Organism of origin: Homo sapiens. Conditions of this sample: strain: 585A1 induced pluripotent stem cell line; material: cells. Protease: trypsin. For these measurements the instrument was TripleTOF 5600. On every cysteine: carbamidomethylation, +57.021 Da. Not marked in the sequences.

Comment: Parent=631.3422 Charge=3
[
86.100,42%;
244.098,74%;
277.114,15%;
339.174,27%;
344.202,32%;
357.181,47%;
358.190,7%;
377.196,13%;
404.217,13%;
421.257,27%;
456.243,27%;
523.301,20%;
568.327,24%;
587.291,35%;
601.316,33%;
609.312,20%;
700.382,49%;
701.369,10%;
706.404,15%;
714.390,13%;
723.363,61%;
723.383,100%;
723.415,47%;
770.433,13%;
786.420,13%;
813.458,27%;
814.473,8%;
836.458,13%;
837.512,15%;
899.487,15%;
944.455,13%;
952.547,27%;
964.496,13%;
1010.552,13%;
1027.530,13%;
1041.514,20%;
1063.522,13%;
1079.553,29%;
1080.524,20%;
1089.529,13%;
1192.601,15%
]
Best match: DQLVMLLDQINSTFVR
How sure: 99%
Formula: C83H138N22O26S
Theoretical neutral mass: 1890.9873 Da
Share of listed intensity explained: 50%
Cleavages seen: 9 of 15
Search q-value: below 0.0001
Species: Homo sapiens
Neutral mass: 1891.005 Da
Peak identities: 421.257 y3 | 723.383 y6 | 836.458 y7 | 1079.553 y9 | 244.098 b2 | 357.181 b3 | 456.243 b4 | 587.291 b5 | 700.382 b6 | 813.458 b7 | 339.174 b3-H2O | 344.202 internal LVM | 86.100 immonium L/I